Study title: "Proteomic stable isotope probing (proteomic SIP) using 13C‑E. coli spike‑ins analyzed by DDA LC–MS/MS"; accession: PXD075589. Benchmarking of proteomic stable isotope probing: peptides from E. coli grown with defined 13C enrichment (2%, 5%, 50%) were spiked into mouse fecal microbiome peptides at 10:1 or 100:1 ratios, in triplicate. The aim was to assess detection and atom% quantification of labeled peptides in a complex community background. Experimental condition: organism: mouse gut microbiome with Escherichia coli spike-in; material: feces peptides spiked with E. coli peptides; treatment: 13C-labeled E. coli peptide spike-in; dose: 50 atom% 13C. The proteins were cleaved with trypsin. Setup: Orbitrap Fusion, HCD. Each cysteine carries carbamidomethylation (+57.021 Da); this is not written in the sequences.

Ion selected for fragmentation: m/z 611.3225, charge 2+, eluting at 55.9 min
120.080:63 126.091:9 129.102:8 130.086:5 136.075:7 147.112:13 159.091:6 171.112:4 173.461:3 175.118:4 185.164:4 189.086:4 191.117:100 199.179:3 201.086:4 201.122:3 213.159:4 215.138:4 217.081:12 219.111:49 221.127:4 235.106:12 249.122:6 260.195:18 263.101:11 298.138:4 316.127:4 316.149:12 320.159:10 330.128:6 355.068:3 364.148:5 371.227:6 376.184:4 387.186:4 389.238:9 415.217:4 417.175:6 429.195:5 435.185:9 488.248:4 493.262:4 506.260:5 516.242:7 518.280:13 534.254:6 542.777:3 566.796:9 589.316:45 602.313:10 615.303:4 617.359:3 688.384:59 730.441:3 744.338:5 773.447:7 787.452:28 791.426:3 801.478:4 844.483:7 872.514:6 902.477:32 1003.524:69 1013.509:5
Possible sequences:
#1 AFTDVVAEELK: near certain, 99%
PTMs: none
Elemental formula: C55H88N12O19
Error: +1.3 ppm
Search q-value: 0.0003
Neutral mass: 1220.630 Da
Residues whose order the peaks leave open: A1-F2
Peaks accounted for:
120.080 63 Imm-F
126.091 9 n/a
129.102 8 y1-H2O
130.086 5 y1-NH3
136.075 7 n/a
147.112 13 y1
159.091 6 n/a
171.112 4 internal-VA
173.461 3 n/a
175.118 4 n/a
185.164 4 n/a
189.086 4 internal-TD-CO
191.117 100 a2
199.179 3 n/a
201.086 4 internal-AE
201.122 3 n/a
213.159 4 n/a
215.138 4 n/a
217.081 12 internal-TD
219.111 49 b2
221.127 4 internal-FT-CO
235.106 12 n/a
249.122 6 internal-FT
260.195 18 y2
263.101 11 n/a
298.138 4 internal-TDV-H2O
316.127 4 n/a
316.149 12 internal-TDV
320.159 10 b3
330.128 6 internal-AEE
355.068 3 n/a
364.148 5 internal-FTD
371.227 6 y3-H2O
376.184 4 n/a
387.186 4 n/a
389.238 9 y3
415.217 4 internal-TDVV
417.175 6 b4-H2O
429.195 5 internal-VAEE
435.185 9 b4
488.248 4 n/a
493.262 4 y9-H2O²⁺
506.260 5 a5
516.242 7 b5-H2O
518.280 13 y4
534.254 6 b5
542.777 3 n/a
566.796 9 y10-H2O²⁺
589.316 45 y5
602.313 10 precursor-H2O²⁺
615.303 4 n/a
617.359 3 n/a
688.384 59 y6
730.441 3 n/a
744.338 5 n/a
773.447 7 n/a
787.452 28 y7
791.426 3 n/a
801.478 4 n/a
844.483 7 n/a
872.514 6 n/a
902.477 32 y8
1003.524 69 y9
1013.509 5 n/a